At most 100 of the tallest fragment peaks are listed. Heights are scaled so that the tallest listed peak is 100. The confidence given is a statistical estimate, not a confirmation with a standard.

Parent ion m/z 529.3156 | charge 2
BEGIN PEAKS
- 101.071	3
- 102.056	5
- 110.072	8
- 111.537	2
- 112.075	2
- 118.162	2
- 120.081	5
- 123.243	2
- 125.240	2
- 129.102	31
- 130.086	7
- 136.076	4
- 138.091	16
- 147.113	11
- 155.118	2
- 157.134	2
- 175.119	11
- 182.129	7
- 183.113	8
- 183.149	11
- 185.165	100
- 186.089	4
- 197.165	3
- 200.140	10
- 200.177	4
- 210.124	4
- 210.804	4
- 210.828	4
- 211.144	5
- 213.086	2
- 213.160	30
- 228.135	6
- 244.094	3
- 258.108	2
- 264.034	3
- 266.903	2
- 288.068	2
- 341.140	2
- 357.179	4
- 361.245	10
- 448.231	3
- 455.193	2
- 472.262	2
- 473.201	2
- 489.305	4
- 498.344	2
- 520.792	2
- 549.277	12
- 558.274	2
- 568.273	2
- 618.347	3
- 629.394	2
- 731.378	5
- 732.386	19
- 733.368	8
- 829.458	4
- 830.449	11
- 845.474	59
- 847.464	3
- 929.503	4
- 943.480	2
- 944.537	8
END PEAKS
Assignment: IVLNEQTLK (prob. 0.99)
PTMs: none | Monoisotopic mass: 1056.6179 Da | Mass error: -1.2 ppm | Matched intensity: 62% | Cleavages seen: 7 of 8 | Protein's organism: Bacillus subtilis | Observed mass: 1056.617 Da | Order not fixed by the main ion series: T7-L8
Explained peaks:
a2 185.17
y7 845.47
y1-H2O 129.10
b2 213.16
y6 732.39
y1 147.11
y3 361.25
internal-LN-CO 200.14
y8 944.54
y1-NH3 130.09
internal-LN 228.14
E immonium 102.06
internal-LNE 357.18
y4 489.31
y5 618.35
internal-NE 244.09
Q immonium 101.07
internal-NEQT 473.20
internal-EQ 258.11

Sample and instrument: Sample origin: Bacillus subtilis subsp. subtilis str. 168. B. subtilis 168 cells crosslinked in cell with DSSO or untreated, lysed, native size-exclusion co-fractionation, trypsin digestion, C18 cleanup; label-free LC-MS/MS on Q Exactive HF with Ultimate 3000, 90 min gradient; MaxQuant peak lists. Peptides were generated by digestion with trypsin.